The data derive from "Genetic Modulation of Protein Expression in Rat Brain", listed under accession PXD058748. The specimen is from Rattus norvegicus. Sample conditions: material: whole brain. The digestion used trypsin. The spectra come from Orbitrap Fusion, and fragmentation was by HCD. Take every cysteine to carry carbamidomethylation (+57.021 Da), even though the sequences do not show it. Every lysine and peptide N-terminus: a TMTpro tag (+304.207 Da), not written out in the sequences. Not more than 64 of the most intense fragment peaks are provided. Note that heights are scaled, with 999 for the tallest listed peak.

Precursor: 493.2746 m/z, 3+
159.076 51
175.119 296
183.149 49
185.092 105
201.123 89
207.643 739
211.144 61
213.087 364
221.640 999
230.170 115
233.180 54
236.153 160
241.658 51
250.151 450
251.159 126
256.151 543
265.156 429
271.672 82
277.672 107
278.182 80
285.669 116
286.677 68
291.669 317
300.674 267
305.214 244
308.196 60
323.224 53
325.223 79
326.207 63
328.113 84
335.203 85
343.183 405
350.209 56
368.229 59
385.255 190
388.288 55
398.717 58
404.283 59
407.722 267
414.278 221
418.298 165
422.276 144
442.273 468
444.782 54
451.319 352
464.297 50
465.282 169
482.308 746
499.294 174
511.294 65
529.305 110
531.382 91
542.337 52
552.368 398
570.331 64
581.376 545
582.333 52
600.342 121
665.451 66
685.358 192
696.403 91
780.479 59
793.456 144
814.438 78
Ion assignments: 175.119 = y(1) +R, 385.255 = y(3) +PL, 482.308 = y(4) +P, 241.658 = y(4)++, 581.376 = y(5) +V, 696.403 = y(6) +D, 793.456 = y(7) +P, 442.273 = b(1) +H, 221.640 = b(1)++, 499.294 = b(2) +G, 250.151 = b(2)++, 570.331 = b(3) +A, 285.669 = b(3)++, 685.358 = b(4) +D, 343.183 = b(4)++, 368.229 = y(3)-NH3, 464.297 = y(4)-H2O, 465.282 = y(4)-NH3, 414.278 = a(1), 542.337 = a(3), 183.149 = internal-PL-CO, 185.092 = internal-DP-CO, 211.144 = internal-PL, 213.087 = internal-DP, 308.196 = internal-PPL, 328.113 = internal-DPD, 305.214 = tag ion
Top candidate: HGADPDVPPLR
Conf.: confident
Formula: C59[13C]7H105N17[15N]2O19
Theoretical neutral mass: 1476.8010 Da
Explained intensity: 53%
Protein: CUGBP, Elav-like family member 5 (Celf5, A0ABK0LEY3)
Residues: 361-371
Organism: Rattus norvegicus
Observed mass: 1476.802 Da
Residues whose order the peaks leave open: P9-L10